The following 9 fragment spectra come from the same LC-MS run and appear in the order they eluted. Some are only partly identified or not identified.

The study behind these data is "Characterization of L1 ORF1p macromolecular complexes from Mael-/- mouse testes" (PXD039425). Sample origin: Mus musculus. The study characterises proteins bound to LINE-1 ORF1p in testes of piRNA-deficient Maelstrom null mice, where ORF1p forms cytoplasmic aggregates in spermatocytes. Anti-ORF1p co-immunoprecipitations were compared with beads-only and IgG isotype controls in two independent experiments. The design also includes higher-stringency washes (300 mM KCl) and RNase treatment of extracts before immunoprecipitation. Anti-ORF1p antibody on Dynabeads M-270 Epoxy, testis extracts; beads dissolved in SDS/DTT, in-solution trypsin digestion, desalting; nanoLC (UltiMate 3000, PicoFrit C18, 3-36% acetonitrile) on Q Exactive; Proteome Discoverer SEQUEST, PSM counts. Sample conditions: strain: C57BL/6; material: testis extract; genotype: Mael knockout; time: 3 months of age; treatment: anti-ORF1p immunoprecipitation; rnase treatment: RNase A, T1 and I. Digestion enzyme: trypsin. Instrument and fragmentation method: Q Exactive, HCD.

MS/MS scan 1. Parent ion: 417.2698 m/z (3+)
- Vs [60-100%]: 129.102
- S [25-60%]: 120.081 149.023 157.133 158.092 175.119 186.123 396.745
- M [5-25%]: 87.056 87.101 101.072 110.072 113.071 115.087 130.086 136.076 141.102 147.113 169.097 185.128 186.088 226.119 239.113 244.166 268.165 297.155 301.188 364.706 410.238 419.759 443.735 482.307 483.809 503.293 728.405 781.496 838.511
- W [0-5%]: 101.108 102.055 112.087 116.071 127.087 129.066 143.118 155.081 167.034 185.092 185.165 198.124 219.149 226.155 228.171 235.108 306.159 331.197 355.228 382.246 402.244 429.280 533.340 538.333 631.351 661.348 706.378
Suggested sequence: ALVKPQAIK[+57.0215]PK
Confidence: favoured
Close rivals: nothing close
Marked peaks:
101.072 → Q immonium
101.108 → K immonium
129.102 → y(1)-H2O
130.086 → y(1)-NH3
147.113 → y(1)
157.133 → a(2)
185.128 → b(2)
226.155 → y(2)-H2O
244.166 → y(2)
419.759 → y(7)++
429.280 → y(3)
483.809 → y(8)++
533.340 → y(9)++
838.511 → y(7)

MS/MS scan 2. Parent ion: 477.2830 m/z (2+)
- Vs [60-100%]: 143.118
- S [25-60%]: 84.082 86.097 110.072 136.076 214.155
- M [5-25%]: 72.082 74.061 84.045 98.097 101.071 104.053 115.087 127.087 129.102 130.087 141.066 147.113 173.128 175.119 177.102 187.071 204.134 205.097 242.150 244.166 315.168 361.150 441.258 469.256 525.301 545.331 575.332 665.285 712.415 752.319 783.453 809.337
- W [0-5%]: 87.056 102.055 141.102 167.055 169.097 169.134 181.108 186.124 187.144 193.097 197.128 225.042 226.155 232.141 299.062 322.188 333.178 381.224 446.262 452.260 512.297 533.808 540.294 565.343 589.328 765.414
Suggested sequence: [+57.0215]-LAFIAHPK
Confidence: probable
Close rivals: nothing close
Marked peaks:
84.082 → K-NH3 immonium
86.097 → L/I immonium
110.072 → H immonium
129.102 → y(1)-H2O
130.087 → y(1)-NH3
143.118 → a(1)
147.113 → y(1)
214.155 → a(2)
226.155 → y(2)-H2O
242.150 → b(2)
244.166 → y(2)
322.188 → IAH internal
381.224 → y(3)
452.260 → y(4)
469.256 → FIAH internal
565.343 → y(5)
712.415 → y(6)
783.453 → y(7)

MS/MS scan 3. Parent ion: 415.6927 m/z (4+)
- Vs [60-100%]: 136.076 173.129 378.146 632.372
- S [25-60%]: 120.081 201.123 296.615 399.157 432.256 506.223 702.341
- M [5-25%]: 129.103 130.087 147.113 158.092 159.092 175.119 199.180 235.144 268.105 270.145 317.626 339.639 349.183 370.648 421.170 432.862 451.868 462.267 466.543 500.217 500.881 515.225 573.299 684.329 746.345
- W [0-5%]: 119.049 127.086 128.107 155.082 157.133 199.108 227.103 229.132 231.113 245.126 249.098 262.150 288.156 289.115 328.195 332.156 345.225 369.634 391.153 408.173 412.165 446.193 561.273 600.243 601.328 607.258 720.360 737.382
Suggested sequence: VYTMGPPREELSSR and a calcium ion in place of two protons (+37.947 Da), position not fixed by the fragments
Confidence: favoured
Close rivals: nothing close
Marked peaks:
136.076 → Y immonium
158.092 → y(1)-NH3
175.119 → y(1)
235.144 → a(2)
245.126 → b(2)-H2O
262.150 → y(2)
270.145 → LSS-H2O internal
288.156 → LSS internal
332.156 → y(3)-NH3
349.183 → y(3)
370.648 → y(6)-H2O++
432.862 → y(11)+++
462.267 → y(4)
466.543 → y(12)+++
573.299 → y(5)-H2O
746.345 → b(7)

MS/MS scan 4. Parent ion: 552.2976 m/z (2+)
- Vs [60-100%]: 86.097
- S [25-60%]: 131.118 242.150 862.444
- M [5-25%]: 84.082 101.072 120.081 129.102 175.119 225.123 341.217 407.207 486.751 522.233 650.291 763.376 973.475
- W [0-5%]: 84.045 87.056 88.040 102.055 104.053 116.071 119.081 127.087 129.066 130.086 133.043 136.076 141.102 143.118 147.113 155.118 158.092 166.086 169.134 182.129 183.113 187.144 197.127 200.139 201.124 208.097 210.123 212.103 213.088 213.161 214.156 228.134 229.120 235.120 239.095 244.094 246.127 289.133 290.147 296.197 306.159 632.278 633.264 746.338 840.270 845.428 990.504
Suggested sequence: IQVIQDTMR
Confidence: secure
Close rivals: nothing close
Marked peaks:
84.045 → Q-NH3 immonium
86.097 → L/I immonium
88.040 → D immonium
101.072 → Q immonium
104.053 → M immonium
158.092 → y(1)-NH3
175.119 → y(1)
200.139 → QV-CO internal
213.161 → VI internal
214.156 → a(2)
225.123 → b(2)-NH3
228.134 → QV internal
242.150 → b(2)
244.094 → QD internal
289.133 → y(2)-NH3
306.159 → y(2)
341.217 → b(3)
407.207 → y(3)
486.751 → y(8)-H2O++
522.233 → y(4)
632.278 → y(5)-H2O
633.264 → y(5)-NH3
650.291 → y(5)
763.376 → y(6)
862.444 → y(7)
973.475 → y(8)-NH3
990.504 → y(8)

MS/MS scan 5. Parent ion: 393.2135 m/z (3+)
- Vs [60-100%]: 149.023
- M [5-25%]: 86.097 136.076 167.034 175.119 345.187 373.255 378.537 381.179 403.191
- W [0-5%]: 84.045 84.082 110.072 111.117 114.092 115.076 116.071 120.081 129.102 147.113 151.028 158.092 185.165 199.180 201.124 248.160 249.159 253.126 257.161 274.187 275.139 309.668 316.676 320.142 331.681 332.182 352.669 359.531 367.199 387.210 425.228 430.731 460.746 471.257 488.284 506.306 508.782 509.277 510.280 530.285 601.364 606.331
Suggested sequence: unknown

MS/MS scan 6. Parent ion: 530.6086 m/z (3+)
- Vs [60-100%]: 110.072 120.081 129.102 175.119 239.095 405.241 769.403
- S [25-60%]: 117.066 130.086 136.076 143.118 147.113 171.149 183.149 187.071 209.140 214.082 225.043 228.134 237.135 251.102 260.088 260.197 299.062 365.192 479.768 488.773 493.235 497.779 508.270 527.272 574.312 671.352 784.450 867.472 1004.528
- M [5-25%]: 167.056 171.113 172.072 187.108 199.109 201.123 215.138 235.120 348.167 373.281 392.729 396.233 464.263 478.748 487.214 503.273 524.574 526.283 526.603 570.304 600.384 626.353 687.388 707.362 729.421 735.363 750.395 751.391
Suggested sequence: [+57.0215]-SDVQVHVPTFTFR
Confidence: favoured
Close rivals: nothing close
Marked peaks:
110.072 → H immonium
117.066 → a(1)
120.081 → F immonium
175.119 → y(1)
260.088 → b(2)
365.192 → QVH internal
464.263 → VQVH internal
487.214 → b(4)
570.304 → y(4)
671.352 → y(5)
750.395 → y(6)-H2O
867.472 → y(7)
1004.528 → y(8)

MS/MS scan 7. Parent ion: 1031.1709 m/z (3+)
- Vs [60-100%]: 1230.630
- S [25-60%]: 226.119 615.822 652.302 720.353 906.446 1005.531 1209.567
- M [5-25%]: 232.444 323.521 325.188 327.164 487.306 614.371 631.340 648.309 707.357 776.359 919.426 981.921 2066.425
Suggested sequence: ISEGHQPPQSFFVDYQPQVSVDSASAAAK isolated at M+1
Confidence: uncertain
Close rivals: nothing close
Marked peaks:
226.119 → QP internal
325.188 → PQV internal
615.822 → y(13)++
652.302 → b(6)
720.353 → y(8)
776.359 → b(14)-H2O++
906.446 → y(10)
1005.531 → y(11)
1230.630 → y(13)

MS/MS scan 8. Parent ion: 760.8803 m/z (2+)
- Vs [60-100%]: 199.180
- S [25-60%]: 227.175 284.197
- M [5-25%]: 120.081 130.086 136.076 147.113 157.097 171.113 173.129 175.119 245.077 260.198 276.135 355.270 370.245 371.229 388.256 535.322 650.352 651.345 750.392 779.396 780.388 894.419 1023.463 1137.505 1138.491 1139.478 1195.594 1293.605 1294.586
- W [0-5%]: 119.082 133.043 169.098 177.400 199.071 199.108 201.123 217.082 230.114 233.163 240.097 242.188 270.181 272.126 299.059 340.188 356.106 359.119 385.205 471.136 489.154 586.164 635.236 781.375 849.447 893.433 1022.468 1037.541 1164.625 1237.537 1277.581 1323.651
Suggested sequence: IIGVDEN[+0.9840]EDFQLK
Confidence: favoured
Close rivals: IIGVDEN[+0.9840]EDFQIK [outside chance]
Leucine and isoleucine cannot be told apart here.
Marked peaks, taking the likeliest candidate:
120.081 → F immonium
130.086 → y(1)-NH3
147.113 → y(1)
157.097 → GV internal
171.113 → IG internal
199.180 → a(2)
217.082 → DE-CO internal
227.175 → b(2)
242.188 → y(2)-H2O
245.077 → DE internal
260.198 → y(2)
270.181 → IGV internal
272.126 → GVD internal
276.135 → FQ internal
284.197 → b(3)
370.245 → y(3)-H2O
371.229 → y(3)-NH3
385.205 → IGVD internal
388.256 → y(3)
535.322 → y(4)
650.352 → y(5)
779.396 → y(6)
894.419 → y(7)
1023.463 → y(8)
1138.491 → y(9)
1294.586 → y(11)

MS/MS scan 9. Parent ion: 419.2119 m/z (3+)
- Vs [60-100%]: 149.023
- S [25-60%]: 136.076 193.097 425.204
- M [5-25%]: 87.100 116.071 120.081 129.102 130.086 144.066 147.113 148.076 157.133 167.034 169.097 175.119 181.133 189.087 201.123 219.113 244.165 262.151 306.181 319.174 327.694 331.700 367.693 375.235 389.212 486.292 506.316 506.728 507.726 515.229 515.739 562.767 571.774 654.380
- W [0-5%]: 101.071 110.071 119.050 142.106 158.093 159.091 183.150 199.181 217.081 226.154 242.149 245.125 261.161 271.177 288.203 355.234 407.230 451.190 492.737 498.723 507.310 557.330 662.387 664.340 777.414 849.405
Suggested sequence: IIQLLDDYPK + a calcium ion in place of two protons (+37.947 Da) (site open)
Confidence: favoured
Close rivals: nothing close
Marked peaks:
101.071 → Q immonium
129.102 → y(1)-H2O
130.086 → y(1)-NH3
136.076 → Y immonium
147.113 → y(1)
199.181 → a(2)
226.154 → y(2)-H2O
244.165 → y(2)
355.234 → b(3)
407.230 → y(3)
515.229 → y(8)++
562.767 → y(9)-H2O++
571.774 → y(9)++
849.405 → b(7)